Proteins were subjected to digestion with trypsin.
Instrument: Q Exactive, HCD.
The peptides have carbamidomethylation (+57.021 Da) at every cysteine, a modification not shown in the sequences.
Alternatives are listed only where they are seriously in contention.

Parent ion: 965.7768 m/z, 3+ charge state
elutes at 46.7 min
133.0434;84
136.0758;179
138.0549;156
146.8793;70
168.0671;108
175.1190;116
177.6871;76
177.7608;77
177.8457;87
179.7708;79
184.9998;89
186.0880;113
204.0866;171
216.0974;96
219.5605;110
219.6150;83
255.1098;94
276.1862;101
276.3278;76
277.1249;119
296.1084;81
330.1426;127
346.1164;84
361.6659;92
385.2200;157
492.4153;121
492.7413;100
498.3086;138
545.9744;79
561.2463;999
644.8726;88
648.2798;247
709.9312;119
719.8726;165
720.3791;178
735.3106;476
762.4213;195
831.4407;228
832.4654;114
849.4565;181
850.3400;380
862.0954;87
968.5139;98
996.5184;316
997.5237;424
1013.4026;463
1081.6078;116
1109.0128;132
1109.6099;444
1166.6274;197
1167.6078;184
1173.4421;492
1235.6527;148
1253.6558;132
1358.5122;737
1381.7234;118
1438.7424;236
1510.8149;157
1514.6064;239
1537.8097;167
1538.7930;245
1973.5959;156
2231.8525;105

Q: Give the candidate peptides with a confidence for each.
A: RLDLTYSFLGSQGVGQCYDSSPCER - 99%

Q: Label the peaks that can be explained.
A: 133.0434: imm(C(cam)); 136.0758: imm(Y); 175.1190: y1; 186.0880: int QG; 216.0974: int SQ; 330.1426: int GSQG; 385.2200: b3; 498.3086: b4; 561.2463: y4; 648.2798: y5; 719.8726: b13++; 720.3791: b13++ 13C; 735.3106: y6; 762.4213: b6; 831.4407: b7-H2O; 849.4565: b7; 850.3400: y7; 996.5184: b8; 1013.4026: y8; 1081.6078: a9; 1109.6099: b9; 1166.6274: b10; 1173.4421: y9; 1235.6527: b11-H2O; 1253.6558: b11; 1358.5122: y11; 1381.7234: b12; 1438.7424: b13; 1514.6064: y13; 1537.8097: b14

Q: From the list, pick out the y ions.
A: y1, y4, y5, y6, y7, y8, y9, y11 and y13.

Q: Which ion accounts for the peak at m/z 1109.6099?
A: The signal at m/z 1109.6099 is annotated b9: the first 9 residues (RLDLTYSFL), charge 1+.

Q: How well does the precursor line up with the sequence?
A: Computed m/z 965.7727, giving +4.2 ppm error.

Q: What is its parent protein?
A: Basement membrane-specific heparan sulfate proteoglycan core protein (Hspg2, Q05793), residues 3403 to 3427.